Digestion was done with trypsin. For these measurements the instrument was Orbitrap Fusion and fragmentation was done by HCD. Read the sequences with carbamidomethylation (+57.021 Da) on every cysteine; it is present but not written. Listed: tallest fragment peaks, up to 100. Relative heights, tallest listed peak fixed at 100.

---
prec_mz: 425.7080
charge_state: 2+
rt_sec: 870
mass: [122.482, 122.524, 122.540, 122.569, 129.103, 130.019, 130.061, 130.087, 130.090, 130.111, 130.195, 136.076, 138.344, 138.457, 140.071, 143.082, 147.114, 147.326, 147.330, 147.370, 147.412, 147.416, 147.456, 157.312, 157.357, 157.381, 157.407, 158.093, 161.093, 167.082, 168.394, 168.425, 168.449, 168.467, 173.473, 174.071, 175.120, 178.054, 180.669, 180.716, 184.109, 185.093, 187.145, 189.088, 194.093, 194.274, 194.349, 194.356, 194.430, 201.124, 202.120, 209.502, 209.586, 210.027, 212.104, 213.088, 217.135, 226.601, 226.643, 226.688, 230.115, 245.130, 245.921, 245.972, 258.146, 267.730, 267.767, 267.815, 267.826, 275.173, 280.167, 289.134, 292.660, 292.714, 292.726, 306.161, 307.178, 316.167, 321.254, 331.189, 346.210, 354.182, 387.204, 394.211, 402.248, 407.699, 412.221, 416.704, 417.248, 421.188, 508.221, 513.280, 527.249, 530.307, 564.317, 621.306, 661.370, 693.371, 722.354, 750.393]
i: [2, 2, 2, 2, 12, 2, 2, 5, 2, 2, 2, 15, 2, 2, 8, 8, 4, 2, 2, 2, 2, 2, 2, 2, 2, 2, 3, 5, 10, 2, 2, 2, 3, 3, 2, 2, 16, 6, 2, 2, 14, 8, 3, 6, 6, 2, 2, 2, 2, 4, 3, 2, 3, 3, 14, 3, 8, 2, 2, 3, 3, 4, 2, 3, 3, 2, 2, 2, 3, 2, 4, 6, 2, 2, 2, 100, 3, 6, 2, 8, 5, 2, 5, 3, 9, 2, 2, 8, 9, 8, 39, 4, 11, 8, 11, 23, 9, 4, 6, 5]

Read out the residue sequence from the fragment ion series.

Precursor (2+) at m/z 425.7080: neutral mass 849.401 Da.

Reading the y ions from the C-terminus, with water plus a proton (19.018) as the start:
y1 175.120: +156.102 = R
y2 306.161: +131.041 = M
y3 421.188: +115.027 = D
y4 508.221: +87.033 = S
y5 621.306: +113.085 = L/I
y6 722.354: +101.048 = T
Going from the last y ion to the whole peptide (MH+): 128.05 = Q

The match is QTISDMR (calculated mass 849.401 Da). Caveat: nothing in these steps tells L from I.

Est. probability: 99%
Interpreted peaks: y1-NH3 158.093; y1 175.120; int. IS 201.124; a2 202.120; b2-H2O 212.104; b2-NH3 213.088; b2 230.115; y2-NH3 289.134; y2 306.161; b4-H2O 412.221; precursor-H2O++ 416.704; y3 421.188; y4 508.221; b5-H2O 527.249; y5 621.306; y6 722.354